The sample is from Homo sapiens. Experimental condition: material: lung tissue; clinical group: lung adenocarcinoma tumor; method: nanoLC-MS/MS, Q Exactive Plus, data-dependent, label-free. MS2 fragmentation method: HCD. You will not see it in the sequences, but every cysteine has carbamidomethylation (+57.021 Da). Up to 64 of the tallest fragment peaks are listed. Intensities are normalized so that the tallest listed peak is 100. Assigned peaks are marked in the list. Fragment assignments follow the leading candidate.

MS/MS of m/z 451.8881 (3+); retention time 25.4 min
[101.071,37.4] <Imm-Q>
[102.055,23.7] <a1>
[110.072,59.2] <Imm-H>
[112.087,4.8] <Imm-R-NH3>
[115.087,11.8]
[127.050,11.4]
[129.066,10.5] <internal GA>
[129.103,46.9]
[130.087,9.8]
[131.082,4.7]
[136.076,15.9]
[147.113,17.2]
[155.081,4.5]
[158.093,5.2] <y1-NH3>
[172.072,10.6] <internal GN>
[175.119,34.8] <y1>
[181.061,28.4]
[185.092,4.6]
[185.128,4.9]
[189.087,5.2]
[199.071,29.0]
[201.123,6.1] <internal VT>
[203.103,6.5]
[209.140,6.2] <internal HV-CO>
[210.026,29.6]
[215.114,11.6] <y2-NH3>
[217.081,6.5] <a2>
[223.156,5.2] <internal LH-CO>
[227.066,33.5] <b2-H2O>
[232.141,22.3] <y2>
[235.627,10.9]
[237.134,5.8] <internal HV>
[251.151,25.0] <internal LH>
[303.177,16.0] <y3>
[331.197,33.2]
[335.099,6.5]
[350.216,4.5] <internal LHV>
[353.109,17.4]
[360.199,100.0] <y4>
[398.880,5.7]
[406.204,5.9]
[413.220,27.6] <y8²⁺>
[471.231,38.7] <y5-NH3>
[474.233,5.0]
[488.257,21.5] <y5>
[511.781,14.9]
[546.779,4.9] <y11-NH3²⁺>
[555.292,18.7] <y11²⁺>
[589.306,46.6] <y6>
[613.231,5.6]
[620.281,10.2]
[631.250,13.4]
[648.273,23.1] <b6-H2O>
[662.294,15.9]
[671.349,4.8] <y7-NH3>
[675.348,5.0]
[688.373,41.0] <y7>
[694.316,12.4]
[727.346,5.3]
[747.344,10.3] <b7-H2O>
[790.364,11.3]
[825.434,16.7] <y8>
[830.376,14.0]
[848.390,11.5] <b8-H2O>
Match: EDGNLHVTQGAGR
Match probability: 99%
Mods: none
Molecular formula: C54H88N20O21
Matched intensity: 62%
Cleavages seen: 9 of 12
Taxon: Homo sapiens
Observed mass: 1352.642 Da